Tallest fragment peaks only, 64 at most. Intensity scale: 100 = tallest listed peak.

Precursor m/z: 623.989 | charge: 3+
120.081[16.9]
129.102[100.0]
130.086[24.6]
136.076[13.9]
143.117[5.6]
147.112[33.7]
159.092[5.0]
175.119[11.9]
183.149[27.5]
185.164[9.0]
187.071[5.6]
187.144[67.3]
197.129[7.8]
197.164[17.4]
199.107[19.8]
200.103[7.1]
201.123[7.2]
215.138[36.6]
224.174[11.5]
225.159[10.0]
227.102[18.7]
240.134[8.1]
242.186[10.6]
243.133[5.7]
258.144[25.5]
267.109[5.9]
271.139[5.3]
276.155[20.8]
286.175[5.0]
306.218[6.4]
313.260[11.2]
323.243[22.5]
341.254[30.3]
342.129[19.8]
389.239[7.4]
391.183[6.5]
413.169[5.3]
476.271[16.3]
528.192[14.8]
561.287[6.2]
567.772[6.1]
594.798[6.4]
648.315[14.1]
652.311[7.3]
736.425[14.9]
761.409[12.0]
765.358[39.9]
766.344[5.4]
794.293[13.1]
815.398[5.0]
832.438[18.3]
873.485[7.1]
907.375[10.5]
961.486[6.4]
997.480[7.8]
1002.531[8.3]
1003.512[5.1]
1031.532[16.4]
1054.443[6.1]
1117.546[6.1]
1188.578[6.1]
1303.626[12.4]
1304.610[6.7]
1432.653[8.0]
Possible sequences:
* KLVPEDADEHLFSLEK - near certain
Modifications: none
Elemental formula: C84H132N20O28
Theoretical neutral mass: 1868.9520 Da
Share of listed intensity explained: 54%
Bonds covered: 13 of 15
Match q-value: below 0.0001
Protein match: Putative glutathione-specific gamma-glutamylcyclotransferase 2 (Chac2, Q9CQG1)
Neutral mass: 1868.945 Da
Explained peaks: imm(F) = 120.081, y(1)-H2O = 129.102, y(1)-NH3 = 130.086, y(1) = 147.112, b(2)-H2O = 224.174, b(2)-NH3 = 225.159, b(2) = 242.186, y(2)-H2O = 258.144, y(2) = 276.155, a(3) = 313.260, b(3)-H2O = 323.243, b(3) = 341.254, int PED = 342.129, y(3) = 389.239, int PEDA = 413.169, y(4) = 476.271, int PEDAD = 528.192, b(10)++ = 567.772, y(10)++ = 594.798, y(11)++ = 652.311, y(6) = 736.425, y(13)++ = 765.358, y(7) = 873.485, b(9) = 997.480, y(8) = 1002.531, y(9) = 1117.546, y(10) = 1188.578, y(11) = 1303.626, y(12) = 1432.653

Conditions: The specimen is from Mus musculus. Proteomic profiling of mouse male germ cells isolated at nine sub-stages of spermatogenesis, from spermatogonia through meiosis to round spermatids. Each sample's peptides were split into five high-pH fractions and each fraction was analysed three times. The protease used was trypsin. Note that the data were acquired on Q Exactive HF with HCD fragmentation.